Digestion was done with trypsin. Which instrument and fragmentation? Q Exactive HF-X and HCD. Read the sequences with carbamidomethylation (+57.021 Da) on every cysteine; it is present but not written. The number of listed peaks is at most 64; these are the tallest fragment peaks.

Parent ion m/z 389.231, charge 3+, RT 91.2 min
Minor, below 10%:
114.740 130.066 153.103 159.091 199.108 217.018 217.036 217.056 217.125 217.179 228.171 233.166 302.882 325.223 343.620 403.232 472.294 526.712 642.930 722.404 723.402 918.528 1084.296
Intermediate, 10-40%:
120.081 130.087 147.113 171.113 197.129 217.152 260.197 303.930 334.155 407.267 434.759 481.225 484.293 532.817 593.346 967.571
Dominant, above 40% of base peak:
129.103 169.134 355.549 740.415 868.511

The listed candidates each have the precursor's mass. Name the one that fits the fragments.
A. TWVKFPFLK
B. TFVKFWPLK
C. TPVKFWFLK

The peptide is TPVKFWFLK (C). In terms of matched b and y ions, the counts are 4 for A, 3 for B and 11 for C.

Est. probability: 99%
Ion assignments:
y1-H2O+: 129.10
y8+++: 355.55
PV-CO internal: 169.13
y5+: 740.42
y6+: 868.51
y8++: 532.82
y1+: 147.11
y1-NH3+: 130.09
y3+: 407.27
imm(F): 120.08
y7++: 484.29
y6++: 434.76
PV internal: 197.13
y2+: 260.20
a2+: 171.11
FW internal: 334.16
y4+: 593.35
FWF internal: 481.23
y7+: 967.57
VK internal: 228.17
PVKF internal: 472.29
PVK internal: 325.22
b2+: 199.11
imm(W): 159.09